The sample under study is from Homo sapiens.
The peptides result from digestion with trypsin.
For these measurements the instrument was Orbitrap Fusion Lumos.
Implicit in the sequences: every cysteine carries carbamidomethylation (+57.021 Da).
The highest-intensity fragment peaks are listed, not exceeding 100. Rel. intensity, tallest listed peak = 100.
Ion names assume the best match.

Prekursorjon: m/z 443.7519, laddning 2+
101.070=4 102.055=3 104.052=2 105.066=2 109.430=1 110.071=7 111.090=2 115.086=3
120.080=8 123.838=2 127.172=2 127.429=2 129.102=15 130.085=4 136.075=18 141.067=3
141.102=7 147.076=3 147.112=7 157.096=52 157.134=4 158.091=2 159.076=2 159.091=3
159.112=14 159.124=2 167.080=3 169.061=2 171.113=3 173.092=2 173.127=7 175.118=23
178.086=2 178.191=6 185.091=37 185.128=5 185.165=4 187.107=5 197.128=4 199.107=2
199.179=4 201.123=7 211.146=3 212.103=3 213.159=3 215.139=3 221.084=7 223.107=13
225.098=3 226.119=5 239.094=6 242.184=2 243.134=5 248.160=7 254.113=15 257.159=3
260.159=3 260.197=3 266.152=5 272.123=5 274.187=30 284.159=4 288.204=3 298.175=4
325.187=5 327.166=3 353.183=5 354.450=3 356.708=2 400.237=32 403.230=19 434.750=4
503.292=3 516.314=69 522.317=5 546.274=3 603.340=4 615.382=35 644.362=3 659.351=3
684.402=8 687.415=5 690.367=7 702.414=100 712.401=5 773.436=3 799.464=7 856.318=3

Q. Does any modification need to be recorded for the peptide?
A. No reportable modification.

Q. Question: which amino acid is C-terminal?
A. It is arginine (R).

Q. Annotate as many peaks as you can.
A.
* 102.055 = E immonium
* 157.096 = a2
* 158.091 = y1-NH3
* 159.112 = internal SV-CO
* 167.080 = b2-H2O
* 175.118 = y1
* 185.091 = b2
* 185.165 = internal VL-CO
* 187.107 = internal SV
* 213.159 = internal VL
* 215.139 = internal LE-CO
* 243.134 = internal LE
* 254.113 = b3-H2O
* 257.159 = y2-NH3
* 272.123 = b3
* 274.187 = y2
* 284.159 = internal PSV
* 353.183 = b4-H2O
* 400.237 = y7++
* 403.230 = y3
* 434.750 = precursor-H2O++
* 516.314 = y4
* 615.382 = y5
* 684.402 = y6-H2O
* 702.414 = y6
* 799.464 = y7

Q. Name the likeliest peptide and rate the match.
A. SPSVLEVR
Confidence: almost certain

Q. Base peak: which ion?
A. Ion y6 is the peak at m/z 702.414: the last 6 residues (SVLEVR), charge 1+.